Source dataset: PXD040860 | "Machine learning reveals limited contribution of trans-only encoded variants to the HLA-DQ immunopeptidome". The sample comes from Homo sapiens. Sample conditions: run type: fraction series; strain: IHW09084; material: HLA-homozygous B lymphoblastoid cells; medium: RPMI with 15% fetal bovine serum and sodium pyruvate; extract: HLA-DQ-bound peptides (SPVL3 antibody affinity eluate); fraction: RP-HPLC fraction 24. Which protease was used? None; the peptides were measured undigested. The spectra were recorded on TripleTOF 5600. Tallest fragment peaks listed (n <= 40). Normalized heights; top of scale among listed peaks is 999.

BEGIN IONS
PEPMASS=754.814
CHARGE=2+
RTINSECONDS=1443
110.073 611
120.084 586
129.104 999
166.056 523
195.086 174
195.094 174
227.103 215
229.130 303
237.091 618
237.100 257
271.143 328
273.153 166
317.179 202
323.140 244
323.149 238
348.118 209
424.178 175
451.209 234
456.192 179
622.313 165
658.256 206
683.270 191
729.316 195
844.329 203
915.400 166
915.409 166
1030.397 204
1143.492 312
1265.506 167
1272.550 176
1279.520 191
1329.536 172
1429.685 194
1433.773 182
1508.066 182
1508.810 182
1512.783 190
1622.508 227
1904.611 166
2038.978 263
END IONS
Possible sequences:
* DPENTTWADIEAM[Oxidation]	99%
Modifications: oxidation on M13
Molecular formula: C63H93N15O26S
Monoisotopic mass: 1507.6137 Da
Intensity explained: 25%
Bonds covered: 6 of 12
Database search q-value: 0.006
Protein's organism: Homo sapiens
Neutral mass: 1507.613 Da
Stretches of unproven order: D1-T6, W7-A8
Peak identities: 166.056 [y1], 237.091 [y2], 348.118 [y3-H2O], 658.256 [b6], 915.400 [b8], 1030.397 [b9], 1143.492 [b10], 1272.550 [b11], 1279.520 [y11-NH3]